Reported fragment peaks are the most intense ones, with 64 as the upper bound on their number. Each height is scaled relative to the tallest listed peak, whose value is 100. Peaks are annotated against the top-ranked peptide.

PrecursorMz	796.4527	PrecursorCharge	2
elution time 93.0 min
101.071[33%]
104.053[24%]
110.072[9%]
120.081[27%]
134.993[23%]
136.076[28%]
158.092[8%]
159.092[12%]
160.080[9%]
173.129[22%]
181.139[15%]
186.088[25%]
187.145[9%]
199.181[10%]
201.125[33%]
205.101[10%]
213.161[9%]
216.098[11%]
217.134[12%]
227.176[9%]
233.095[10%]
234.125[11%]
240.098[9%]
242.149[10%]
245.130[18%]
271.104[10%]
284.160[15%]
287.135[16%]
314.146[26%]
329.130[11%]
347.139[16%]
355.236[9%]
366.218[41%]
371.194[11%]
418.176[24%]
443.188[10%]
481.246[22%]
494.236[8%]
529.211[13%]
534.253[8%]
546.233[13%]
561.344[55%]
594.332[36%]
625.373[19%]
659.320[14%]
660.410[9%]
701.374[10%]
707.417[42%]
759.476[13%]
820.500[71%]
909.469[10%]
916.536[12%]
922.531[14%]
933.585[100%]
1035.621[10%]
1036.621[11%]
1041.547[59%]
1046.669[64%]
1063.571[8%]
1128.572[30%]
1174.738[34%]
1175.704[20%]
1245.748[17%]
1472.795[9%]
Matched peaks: {"181.14": "y1", "366.22": "y3", "481.25": "y4", "594.33": "y5", "707.42": "y6", "820.50": "y7", "933.59": "y8", "1046.67": "y9", "1174.74": "y10", "233.10": "b2", "347.14": "b3", "418.18": "b4", "546.23": "b5", "659.32": "b6", "329.13": "b3-H2O", "529.21": "b5-NH3", "205.10": "a2", "158.09": "internal NA-CO", "186.09": "internal NA", "199.18": "internal II-CO", "216.10": "internal TN", "227.18": "internal II", "242.15": "internal QI", "287.14": "internal TNA", "314.15": "internal NAQ", "355.24": "internal QII", "101.07": "imm. Q", "104.05": "imm. M"}
Putative IDs:
1) MTNAQIILLIDNAR[Label:13C(6)] [0.99]
Chemical formula: C62[13C]6H120N20O21S
Calculated monoisotopic mass: 1590.8859 Da
Precursor error: +3.1 ppm
Explained intensity: 54%
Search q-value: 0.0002
Protein match: Keratin, type I cytoskeletal 23 (KRT23, Q9C075)
Location: 138-151
Neutral mass: 1590.891 Da

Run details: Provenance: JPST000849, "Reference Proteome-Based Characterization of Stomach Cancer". Sample from Homo sapiens. Sample conditions: strain: SNU-1; material: cells; health: stomach cancer; fraction: fraction 7. The protein sample was treated with trypsin for digestion. Instrument used: Q Exactive. Fragmentation used: HCD.